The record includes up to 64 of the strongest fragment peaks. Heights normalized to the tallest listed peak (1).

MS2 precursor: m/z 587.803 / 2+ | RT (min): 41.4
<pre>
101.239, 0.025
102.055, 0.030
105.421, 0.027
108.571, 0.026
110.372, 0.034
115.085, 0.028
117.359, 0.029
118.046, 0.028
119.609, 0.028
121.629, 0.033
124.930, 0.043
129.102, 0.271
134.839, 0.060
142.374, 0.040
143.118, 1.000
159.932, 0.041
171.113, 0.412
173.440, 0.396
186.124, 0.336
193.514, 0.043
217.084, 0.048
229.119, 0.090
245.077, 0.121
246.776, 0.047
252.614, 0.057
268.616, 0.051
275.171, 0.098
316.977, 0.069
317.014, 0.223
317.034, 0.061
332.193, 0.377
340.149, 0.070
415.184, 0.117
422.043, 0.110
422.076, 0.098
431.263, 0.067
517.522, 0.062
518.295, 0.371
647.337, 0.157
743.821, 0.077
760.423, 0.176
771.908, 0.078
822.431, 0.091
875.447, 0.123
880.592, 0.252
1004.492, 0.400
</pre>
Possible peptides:
* AVEDLESVGKGA - 99%
Modifications: none; Backbone bonds with an ion: 8 of 11
Assigned peaks: imm. E 102.055, a2 143.118, b2 171.113, internal-GK 186.124, internal-ES 217.084, internal-VE 229.119, internal-ED 245.077, y3 275.171, y4 332.193, b4 415.184, y5 431.263, y6 518.295, y7 647.337, y8 760.423, y9 875.447, y10 1004.492

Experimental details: The sample was obtained from Homo sapiens. Undigested sample; no protease applied. For these measurements the instrument was Orbitrap Fusion.